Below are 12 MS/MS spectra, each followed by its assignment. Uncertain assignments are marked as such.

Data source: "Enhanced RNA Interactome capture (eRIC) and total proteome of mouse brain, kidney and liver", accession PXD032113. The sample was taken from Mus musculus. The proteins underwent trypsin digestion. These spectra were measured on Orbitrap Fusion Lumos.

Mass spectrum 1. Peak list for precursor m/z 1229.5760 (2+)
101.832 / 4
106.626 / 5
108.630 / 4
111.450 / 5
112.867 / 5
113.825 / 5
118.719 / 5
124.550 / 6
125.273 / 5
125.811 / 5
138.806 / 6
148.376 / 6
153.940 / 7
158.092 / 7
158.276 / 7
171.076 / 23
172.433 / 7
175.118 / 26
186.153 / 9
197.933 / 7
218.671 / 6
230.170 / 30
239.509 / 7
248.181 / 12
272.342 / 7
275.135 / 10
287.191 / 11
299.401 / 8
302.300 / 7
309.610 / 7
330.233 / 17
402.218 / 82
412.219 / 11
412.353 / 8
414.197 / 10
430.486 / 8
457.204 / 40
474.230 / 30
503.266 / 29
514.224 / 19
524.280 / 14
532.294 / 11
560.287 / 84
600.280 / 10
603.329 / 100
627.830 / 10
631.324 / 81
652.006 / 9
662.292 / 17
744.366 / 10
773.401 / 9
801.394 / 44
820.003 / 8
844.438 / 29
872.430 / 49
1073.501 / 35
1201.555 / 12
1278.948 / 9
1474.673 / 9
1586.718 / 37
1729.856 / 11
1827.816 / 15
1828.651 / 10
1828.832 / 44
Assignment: [TMT6plex]-GDTGAP[Oxidation]GAP[Oxidation]GSQGAP[Oxidation]GLQGMP[Oxidation]GER
Probability: 0.75
Peak identities: y1-NH3 158.092 | P[Oxidation]G internal 171.076 | y1 175.118 | whole tag 230.170 | b1 287.191 | b2 402.218 | P[Oxidation]GLQ internal 412.219 | y4-NH3 457.204 | y4 474.230 | b3 503.266 | P[Oxidation]GSQGA internal 514.224 | a4 532.294 | b4 560.287 | P[Oxidation]GLQGM internal 600.280 | a5 603.329 | b5 631.324 | y6 662.292 | b6 744.366 | a7 773.401 | b7 801.394 | a8 844.438 | b8 872.430 | y10 1073.501 | y12 1201.555 | y16 1586.718 | y19 1827.816

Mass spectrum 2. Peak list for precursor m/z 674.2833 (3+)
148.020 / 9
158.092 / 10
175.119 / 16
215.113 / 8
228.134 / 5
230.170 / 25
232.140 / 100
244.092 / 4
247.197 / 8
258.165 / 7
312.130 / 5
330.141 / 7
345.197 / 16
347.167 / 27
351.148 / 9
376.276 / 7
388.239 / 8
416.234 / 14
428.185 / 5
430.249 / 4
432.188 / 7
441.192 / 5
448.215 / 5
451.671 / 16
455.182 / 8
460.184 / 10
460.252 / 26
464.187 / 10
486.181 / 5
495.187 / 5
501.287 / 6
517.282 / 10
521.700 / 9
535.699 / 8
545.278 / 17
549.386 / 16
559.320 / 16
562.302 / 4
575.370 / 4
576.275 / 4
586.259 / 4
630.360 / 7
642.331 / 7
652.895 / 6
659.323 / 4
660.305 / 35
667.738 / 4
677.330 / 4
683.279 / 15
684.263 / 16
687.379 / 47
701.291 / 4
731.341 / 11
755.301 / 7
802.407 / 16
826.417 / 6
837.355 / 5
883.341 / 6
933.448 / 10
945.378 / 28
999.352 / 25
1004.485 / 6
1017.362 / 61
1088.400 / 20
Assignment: [TMT6plex]-DAEDAM[Oxidation]DAMDGAVLDGR with an aluminium ion in place of three protons (+23.958 Da) (unlocalised)
Probability: 0.90
Protein match: Serine/arginine-rich splicing factor 2 (Srsf2, Q62093)
Peak identities: y1-NH3 158.092 | y1 175.119 | y2-NH3 215.113 | GAV internal 228.134 | whole tag 230.170 | y2 232.140 | DGA internal 244.092 | y3-NH3 330.141 | b1 345.197 | y3 347.167 | a2 388.239 | b2 416.234 | y4 460.252 | a3 517.282 | b3 545.278 | y5 559.320 | y6 630.360 | b4 684.263 | y7 687.379 | b5 755.301 | y8 802.407 | y9 933.448 | b7-H2O 999.352 | y10 1004.485 | b7 1017.362 | b8 1088.400

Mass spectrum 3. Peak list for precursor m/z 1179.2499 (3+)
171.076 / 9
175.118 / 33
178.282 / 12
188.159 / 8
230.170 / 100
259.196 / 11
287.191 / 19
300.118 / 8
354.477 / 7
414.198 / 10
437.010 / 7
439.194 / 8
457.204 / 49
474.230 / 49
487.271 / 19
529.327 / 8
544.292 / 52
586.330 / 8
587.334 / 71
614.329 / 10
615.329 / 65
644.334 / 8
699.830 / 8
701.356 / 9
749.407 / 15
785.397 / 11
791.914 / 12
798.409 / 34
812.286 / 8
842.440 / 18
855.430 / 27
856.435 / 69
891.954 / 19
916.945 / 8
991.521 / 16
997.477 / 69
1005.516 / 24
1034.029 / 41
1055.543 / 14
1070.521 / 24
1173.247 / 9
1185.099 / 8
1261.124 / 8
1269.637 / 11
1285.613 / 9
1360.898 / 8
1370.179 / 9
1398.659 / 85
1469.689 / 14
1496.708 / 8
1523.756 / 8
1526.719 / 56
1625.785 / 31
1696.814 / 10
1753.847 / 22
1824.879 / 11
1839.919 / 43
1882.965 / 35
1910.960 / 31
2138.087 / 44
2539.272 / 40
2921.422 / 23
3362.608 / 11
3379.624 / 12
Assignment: [TMT6plex]-GP[Oxidation]SGAP[Oxidation]GPDGNK[TMT6plex]GEAGAVGAP[Oxidation]GSAGASGPGGLP[Oxidation]GER
Probability: 0.75
Peak identities: P[Oxidation]G internal 171.076 | y1 175.118 | whole tag 230.170 | a1 259.196 | b1 287.191 | P[Oxidation]GE internal 300.118 | y4-NH3 457.204 | y4 474.230 | b3 487.271 | GNK[TMT6plex] internal 529.327 | b4 544.292 | a5 587.334 | b5 615.329 | y6 644.334 | y16^2 699.830 | y7 701.356 | b7 785.397 | b13^2 791.914 | y8 798.409 | y9 855.430 | b14^2 856.435 | b15^2 891.954 | b9 997.477 | b18^2 1005.516 | b19^2 1034.029 | y12 1070.521 | prec-H2O^3 1173.247 | y27-H2O^2 1261.124 | y15 1285.613 | y16 1398.659 | y17 1469.689 | y18 1526.719 | y19 1625.785 | y20 1696.814 | y21 1753.847 | y22 1824.879 | b16 1839.919 | a17 1882.965 | b17 1910.960 | b20 2138.087 | y27 2539.272 | y31 2921.422

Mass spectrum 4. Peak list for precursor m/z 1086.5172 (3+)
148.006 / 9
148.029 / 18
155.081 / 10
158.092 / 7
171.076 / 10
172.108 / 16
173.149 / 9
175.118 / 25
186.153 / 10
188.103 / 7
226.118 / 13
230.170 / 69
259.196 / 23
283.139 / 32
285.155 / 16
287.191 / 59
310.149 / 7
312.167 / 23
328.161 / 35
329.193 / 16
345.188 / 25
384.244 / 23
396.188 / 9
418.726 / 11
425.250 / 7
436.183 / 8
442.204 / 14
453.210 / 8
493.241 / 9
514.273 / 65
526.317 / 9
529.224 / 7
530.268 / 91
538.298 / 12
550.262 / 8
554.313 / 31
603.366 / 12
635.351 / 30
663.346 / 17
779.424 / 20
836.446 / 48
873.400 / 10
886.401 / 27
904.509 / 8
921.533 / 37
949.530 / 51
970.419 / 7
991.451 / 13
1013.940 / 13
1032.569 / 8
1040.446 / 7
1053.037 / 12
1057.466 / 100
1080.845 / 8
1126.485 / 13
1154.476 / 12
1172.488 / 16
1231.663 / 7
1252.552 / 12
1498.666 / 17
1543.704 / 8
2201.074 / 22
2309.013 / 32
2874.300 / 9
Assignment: [TMT6plex]-GPP[Oxidation]GPQGLPGQP[Oxidation]GTAGEP[Oxidation]GRDGNP[Oxidation]GSDGQPGR
Probability: 0.25
Next best: [TMT6plex]-GPP[Oxidation]GPQGLPGQP[Oxidation]GTAGEP[Oxidation]GRDGNPGSDGQP[Oxidation]GR (prob. 0.15)
Positional isomers that this scan does not fully resolve.
Peak identities under the best match: GP internal 155.081 | y1-NH3 158.092 | P[Oxidation]G internal 171.076 | y1 175.118 | PQ internal 226.118 | whole tag 230.170 | a1 259.196 | GPQ internal 283.139 | b1 287.191 | y3-NH3 312.167 | y3 329.193 | b2 384.244 | P[Oxidation]GPQ internal 396.188 | P[Oxidation]GRD internal 442.204 | P[Oxidation]GPQG internal 453.210 | PP[Oxidation]GPQ internal 493.241 | y5 514.273 | a4 526.317 | P[Oxidation]GTAGE internal 529.224 | PP[Oxidation]GPQG internal 550.262 | b4 554.313 | b6 779.424 | b7 836.446 | y9 886.401 | a8 921.533 | b8 949.530 | y21^2 1013.940 | y11-NH3 1040.446 | y11 1057.466 | prec-NH3^3 1080.845 | y12-H2O 1154.476 | y12 1172.488 | b11 1231.663 | y15 1498.666 | b21 2201.074 | y24 2309.013 | y30 2874.300

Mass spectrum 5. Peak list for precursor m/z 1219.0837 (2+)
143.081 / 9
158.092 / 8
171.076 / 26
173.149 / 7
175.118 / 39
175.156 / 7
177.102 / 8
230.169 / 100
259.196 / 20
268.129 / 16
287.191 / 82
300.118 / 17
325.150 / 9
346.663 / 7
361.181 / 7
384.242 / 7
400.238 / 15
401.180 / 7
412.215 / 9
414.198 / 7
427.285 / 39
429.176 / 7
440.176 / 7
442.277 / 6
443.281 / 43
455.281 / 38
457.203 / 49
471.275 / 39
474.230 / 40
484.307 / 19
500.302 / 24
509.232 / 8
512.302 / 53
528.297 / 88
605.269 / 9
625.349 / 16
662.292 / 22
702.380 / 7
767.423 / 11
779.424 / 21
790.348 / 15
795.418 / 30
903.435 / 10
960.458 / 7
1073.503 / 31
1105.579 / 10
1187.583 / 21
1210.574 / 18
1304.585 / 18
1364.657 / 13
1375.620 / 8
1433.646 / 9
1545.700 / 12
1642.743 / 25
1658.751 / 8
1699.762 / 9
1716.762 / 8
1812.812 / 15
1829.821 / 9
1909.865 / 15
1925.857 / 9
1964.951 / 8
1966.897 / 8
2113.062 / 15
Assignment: [TMT6plex]-GP[Oxidation]AGPP[Oxidation]GPP[Oxidation]GASGSP[Oxidation]GLQGMP[Oxidation]GER
Probability: 0.60
Next best: [TMT6plex]-GPAGP[Oxidation]P[Oxidation]GPP[Oxidation]GASGSP[Oxidation]GLQGMP[Oxidation]GER (prob. 0.10)
Positional isomers that this scan does not fully resolve.
Peak identities under the best match: P[Oxidation]G-CO internal 143.081 | y1-NH3 158.092 | P[Oxidation]G internal 171.076 | y1 175.118 | whole tag 230.169 | a1 259.196 | GPP[Oxidation] internal 268.129 | b1 287.191 | P[Oxidation]GE internal 300.118 | GPP[Oxidation]G internal 325.150 | y3 361.181 | b2 400.238 | P[Oxidation]GLQ internal 412.215 | a3 443.281 | y4-NH3 457.203 | b3 471.275 | y4 474.230 | a4 500.302 | P[Oxidation]AGPP[Oxidation]G internal 509.232 | b4 528.297 | y5 605.269 | b5 625.349 | y6 662.292 | a7 767.423 | y7 790.348 | b7 795.418 | y8 903.435 | y9 960.458 | y10 1073.503 | prec-NH3^2 1210.574 | y13 1304.585 | b14 1364.657 | y14 1375.620 | y16 1545.700 | y17 1642.743 | y18 1699.762 | y19 1812.812 | y20 1909.865 | y21 1966.897

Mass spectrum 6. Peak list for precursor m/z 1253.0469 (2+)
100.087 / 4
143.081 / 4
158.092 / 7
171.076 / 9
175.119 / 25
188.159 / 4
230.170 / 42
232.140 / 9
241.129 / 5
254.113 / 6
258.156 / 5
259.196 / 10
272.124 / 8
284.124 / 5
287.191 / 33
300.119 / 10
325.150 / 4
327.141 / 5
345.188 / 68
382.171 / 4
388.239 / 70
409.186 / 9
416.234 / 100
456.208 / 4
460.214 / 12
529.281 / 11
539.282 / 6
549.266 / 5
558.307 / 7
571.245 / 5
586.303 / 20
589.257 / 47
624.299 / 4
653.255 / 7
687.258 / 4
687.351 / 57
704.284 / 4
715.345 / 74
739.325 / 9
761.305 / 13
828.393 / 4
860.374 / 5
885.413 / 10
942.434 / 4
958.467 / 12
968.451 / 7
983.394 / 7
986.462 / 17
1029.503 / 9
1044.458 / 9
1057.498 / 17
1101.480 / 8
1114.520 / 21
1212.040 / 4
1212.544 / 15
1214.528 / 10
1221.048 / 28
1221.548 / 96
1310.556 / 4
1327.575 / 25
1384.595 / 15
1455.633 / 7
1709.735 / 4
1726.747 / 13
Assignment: [TMT6plex]-GEP[Oxidation]GEP[Oxidation]GTAGP[Oxidation]P[Oxidation]GPSVGDEDSM[Oxidation]R
Probability: 0.35
Next best: [TMT6plex]-GEP[Oxidation]GEP[Oxidation]GTAGPP[Oxidation]GP[Oxidation]SVGDEDSM[Oxidation]R (prob. 0.35)
Positional isomers that this scan does not fully resolve.
Peak identities under the best match: P[Oxidation]G-CO internal 143.081 | y1-NH3 158.092 | P[Oxidation]G internal 171.076 | y1 175.119 | whole tag 230.170 | P[Oxidation]GT-H2O internal 254.113 | y2-CH4SO 258.156 | a1 259.196 | P[Oxidation]GT internal 272.124 | GP[Oxidation]P[Oxidation] internal 284.124 | b1 287.191 | EP[Oxidation]G internal 300.119 | y3-CH4SO 345.188 | a2 388.239 | y3 409.186 | b2 416.234 | PSVGD internal 456.208 | y4-CH4SO 460.214 | b3 529.281 | a4 558.307 | b4 586.303 | y5-CH4SO 589.257 | y5 653.255 | a5 687.351 | y6-CH4SO 704.284 | b5 715.345 | y7-CH4SO 761.305 | b6 828.393 | y8-CH4SO 860.374 | b7 885.413 | a8 958.467 | b8-H2O 968.451 | b8 986.462 | a9 1029.503 | y10-CH4SO 1044.458 | b9 1057.498 | y11-CH4SO 1101.480 | b10 1114.520 | y12-CH4SO 1214.528 | prec-CH4SO^2 1221.048 | y13-CH4SO 1327.575 | y14-CH4SO 1384.595 | y15-CH4SO 1455.633 | y18-CH4SO 1726.747

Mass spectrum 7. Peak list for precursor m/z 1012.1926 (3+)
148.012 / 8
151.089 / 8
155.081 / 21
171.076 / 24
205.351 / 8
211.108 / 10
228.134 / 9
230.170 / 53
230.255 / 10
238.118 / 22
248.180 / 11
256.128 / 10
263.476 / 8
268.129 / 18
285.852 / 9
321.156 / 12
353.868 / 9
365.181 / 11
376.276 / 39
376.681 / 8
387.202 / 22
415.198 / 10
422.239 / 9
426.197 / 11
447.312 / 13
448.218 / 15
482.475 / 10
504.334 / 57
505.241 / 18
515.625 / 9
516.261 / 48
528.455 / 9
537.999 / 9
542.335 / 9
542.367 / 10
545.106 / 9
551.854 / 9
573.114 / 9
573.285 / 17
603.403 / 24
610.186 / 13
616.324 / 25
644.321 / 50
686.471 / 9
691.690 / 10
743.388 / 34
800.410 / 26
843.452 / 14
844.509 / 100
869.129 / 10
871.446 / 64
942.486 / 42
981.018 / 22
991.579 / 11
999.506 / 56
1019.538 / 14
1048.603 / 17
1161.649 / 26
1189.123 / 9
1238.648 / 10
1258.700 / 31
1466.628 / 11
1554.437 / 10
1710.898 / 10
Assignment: [TMT6plex]-GNDGAVGAAGPP[Oxidation]GPTGPTGPP[Oxidation]GFP[Oxidation]GAVGAK[TMT6plex]
Probability: 0.60
Peak identities: GP internal 155.081 | P[Oxidation]G internal 171.076 | PP[Oxidation] internal 211.108 | GAV internal 228.134 | whole tag 230.170 | GPT-H2O internal 238.118 | GPT internal 256.128 | GPP[Oxidation] internal 268.129 | PP[Oxidation]GP internal 365.181 | y1 376.276 | PP[Oxidation]GF internal 415.198 | P[Oxidation]GPTG internal 426.197 | y2 447.312 | y3 504.334 | b3 516.261 | b4 573.285 | y4 603.403 | a5 616.324 | b5 644.321 | b6 743.388 | b7 800.410 | a8 843.452 | y7 844.509 | b8 871.446 | b9 942.486 | y8 991.579 | b10 999.506 | y9 1048.603 | y10 1161.649 | y11 1258.700

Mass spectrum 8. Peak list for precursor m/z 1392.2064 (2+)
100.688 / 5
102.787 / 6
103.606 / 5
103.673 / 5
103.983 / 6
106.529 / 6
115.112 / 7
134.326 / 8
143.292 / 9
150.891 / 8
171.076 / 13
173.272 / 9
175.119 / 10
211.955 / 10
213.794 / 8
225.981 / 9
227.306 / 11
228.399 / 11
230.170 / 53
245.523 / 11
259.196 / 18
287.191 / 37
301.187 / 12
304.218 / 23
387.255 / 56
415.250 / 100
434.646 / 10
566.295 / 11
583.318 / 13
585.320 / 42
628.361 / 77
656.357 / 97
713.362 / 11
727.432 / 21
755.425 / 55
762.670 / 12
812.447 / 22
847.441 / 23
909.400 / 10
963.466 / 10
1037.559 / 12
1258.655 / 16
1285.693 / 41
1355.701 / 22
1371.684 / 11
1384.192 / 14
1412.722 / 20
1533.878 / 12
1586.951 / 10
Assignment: [TMT6plex]-GQP[Oxidation]GAVGPQGYNGPP[Oxidation]GLQGFP[Oxidation]GLQGR
Probability: 0.40
Peak identities: P[Oxidation]G internal 171.076 | y1 175.119 | whole tag 230.170 | a1 259.196 | b1 287.191 | a2 387.255 | b2 415.250 | PP[Oxidation]GLQG internal 566.295 | b4 585.320 | a5 628.361 | b5 656.357 | a6 727.432 | b6 755.425 | b7 812.447 | y8 847.441 | b9 1037.559 | y12 1258.655 | y13 1355.701 | b12 1371.684 | y14 1412.722

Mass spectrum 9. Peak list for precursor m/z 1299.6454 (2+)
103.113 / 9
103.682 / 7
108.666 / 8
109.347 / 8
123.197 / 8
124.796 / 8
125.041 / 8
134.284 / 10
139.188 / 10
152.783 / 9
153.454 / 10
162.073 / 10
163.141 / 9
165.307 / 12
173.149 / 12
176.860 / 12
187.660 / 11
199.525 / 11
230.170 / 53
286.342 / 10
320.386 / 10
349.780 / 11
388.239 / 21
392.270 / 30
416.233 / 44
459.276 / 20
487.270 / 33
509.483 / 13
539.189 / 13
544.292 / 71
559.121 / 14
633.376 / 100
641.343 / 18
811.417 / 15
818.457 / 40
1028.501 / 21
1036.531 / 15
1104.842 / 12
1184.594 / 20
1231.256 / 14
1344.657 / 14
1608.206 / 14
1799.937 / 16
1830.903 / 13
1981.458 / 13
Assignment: not identified

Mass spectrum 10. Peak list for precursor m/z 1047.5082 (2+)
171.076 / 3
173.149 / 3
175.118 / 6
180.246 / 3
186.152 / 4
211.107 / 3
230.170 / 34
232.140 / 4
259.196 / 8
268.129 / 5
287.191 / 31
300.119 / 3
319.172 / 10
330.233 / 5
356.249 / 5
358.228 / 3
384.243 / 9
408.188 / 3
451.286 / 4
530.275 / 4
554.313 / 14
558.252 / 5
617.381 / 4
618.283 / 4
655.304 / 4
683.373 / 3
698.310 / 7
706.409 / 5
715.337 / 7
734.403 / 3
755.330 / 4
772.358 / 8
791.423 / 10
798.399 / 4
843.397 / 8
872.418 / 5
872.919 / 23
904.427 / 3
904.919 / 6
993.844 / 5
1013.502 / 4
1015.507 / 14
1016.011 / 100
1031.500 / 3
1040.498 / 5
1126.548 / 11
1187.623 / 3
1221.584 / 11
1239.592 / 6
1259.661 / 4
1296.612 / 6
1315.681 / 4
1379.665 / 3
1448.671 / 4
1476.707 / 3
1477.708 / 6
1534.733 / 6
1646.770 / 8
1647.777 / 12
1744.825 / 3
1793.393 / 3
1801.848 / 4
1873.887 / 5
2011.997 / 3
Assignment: [TMT6plex]-GPP[Oxidation]GPM[Oxidation]GP[Oxidation]P[Oxidation]GLAGPP[Oxidation]GESGR
Probability: 0.55
Next best: [TMT6plex]-GPP[Oxidation]GP[Oxidation]MGP[Oxidation]P[Oxidation]GLAGPP[Oxidation]GESGR (prob. 0.15)
Positional isomers that this scan does not fully resolve.
Peak identities under the best match: y1 175.118 | whole tag 230.170 | y2 232.140 | a1 259.196 | PP[Oxidation]G internal 268.129 | b1 287.191 | P[Oxidation]GE internal 300.119 | y3 319.172 | a2 356.249 | b2 384.243 | b4 554.313 | y6 618.283 | y7-NH3 698.310 | y7 715.337 | b6-CH4SO 734.403 | y8-NH3 755.330 | y8 772.358 | b7-CH4SO 791.423 | b6 798.399 | y9 843.397 | y11 1013.502 | prec-CH4SO^2 1015.507 | y12 1126.548 | b11-CH4SO 1187.623 | y13-H2O 1221.584 | y13 1239.592 | y14 1296.612 | b13-CH4SO 1315.681 | y16-CH4SO 1476.707 | y18-CH4SO 1646.770 | y18-CH4SO isotope 1647.777

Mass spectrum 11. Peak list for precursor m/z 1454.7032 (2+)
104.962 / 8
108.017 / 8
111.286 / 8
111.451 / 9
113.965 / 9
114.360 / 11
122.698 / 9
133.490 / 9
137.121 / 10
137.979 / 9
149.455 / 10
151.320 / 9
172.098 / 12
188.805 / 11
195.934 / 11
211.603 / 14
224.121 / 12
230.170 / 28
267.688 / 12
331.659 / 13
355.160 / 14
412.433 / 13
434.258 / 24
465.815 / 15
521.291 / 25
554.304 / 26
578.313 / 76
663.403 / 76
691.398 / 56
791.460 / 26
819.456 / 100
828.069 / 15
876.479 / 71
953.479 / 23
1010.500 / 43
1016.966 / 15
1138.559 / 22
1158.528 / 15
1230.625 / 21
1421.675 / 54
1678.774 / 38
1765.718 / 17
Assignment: [TMT6plex]-GFSGLQGPP[Oxidation]GSP[Oxidation]GSPGEQGPSGASGPAGPR
Probability: 0.35
Peak identities: whole tag 230.170 | PP[Oxidation]GS internal 355.160 | b2 434.258 | b3 521.291 | y6 554.304 | b4 578.313 | a5 663.403 | b5 691.398 | a6 791.460 | b6 819.456 | b7 876.479 | y11 953.479 | y12 1010.500 | y23^2 1016.966 | y13 1138.559 | b11 1230.625 | y16 1421.675 | y19 1678.774

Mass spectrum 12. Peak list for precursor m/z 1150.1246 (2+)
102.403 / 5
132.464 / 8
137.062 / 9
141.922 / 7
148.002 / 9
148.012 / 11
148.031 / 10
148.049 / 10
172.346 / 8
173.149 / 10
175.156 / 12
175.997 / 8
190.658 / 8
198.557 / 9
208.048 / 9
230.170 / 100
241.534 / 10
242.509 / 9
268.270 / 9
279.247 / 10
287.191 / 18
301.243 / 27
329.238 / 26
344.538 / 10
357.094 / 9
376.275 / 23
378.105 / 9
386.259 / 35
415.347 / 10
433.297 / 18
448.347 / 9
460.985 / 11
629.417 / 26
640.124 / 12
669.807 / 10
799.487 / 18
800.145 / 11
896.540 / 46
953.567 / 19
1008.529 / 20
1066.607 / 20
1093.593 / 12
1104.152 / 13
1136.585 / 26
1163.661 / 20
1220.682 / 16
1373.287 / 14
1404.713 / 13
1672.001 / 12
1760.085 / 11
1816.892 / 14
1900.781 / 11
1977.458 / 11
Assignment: [TMT6plex]-VGPP[Oxidation]GPSGNAGPP[Oxidation]GPP[Oxidation]GPVGK[TMT6plex]
Probability: 0.65
Peak identities: whole tag 230.170 | a1 301.243 | b1 329.238 | y1 376.275 | b2 386.259 | y2 433.297 | y4 629.417 | y6 799.487 | y7 896.540 | y8 953.567 | b9 1008.529 | y9 1066.607 | b11 1136.585 | y10 1163.661 | y11 1220.682